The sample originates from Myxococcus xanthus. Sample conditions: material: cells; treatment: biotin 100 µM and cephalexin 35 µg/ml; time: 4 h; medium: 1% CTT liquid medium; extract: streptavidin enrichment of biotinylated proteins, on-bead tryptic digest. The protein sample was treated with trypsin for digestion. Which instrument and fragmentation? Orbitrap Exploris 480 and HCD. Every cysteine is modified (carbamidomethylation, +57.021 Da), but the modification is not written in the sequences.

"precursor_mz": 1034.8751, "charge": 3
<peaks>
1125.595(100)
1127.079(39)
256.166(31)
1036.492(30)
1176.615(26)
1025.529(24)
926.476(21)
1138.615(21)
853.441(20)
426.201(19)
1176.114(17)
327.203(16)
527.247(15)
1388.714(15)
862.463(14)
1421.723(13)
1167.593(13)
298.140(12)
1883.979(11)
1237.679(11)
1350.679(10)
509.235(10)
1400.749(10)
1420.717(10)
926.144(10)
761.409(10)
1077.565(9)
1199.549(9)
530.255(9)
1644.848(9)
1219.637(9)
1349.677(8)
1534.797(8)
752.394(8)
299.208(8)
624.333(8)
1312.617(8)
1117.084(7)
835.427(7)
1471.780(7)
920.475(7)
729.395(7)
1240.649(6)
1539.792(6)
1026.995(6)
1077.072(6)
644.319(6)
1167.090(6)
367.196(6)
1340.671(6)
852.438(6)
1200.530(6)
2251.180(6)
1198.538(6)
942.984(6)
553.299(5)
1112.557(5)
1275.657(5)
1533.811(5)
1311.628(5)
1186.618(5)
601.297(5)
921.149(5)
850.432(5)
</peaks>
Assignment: IAAAPEAQTPPATPDSLAYVIYTSGSTGKPK
How sure: secure, 99%
Next best: n/a
Modifications: none; Chemical formula: C139H220N34O46; Share of listed intensity explained: 62%; Backbone bonds with an ion: 15 of 30; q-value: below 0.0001
Peak assignments:
y22++	1125.60
b3+	256.17
y23++ iso1	1176.62
y10+	1025.53
y11+	1138.62
b9+	853.44
int PEAQ	426.20
y23++	1176.11
b4+	327.20
int PEAQT	527.25
y27++	1388.71
y9+	862.46
b29-NH3++	1421.72
y23-NH3++	1167.59
int APE	298.14
y18+	1883.98
y12+	1237.68
y13+	1400.75
y8+	761.41
y21++ iso1	1077.57
b13+	1219.64
b8+	752.39
a4+	299.21
b7+	624.33
y22-NH3++	1117.08
b9-H2O+	835.43
y14+	1471.78
y21++	1077.07
int TPPA	367.20
b6+	553.30
y25++	1275.66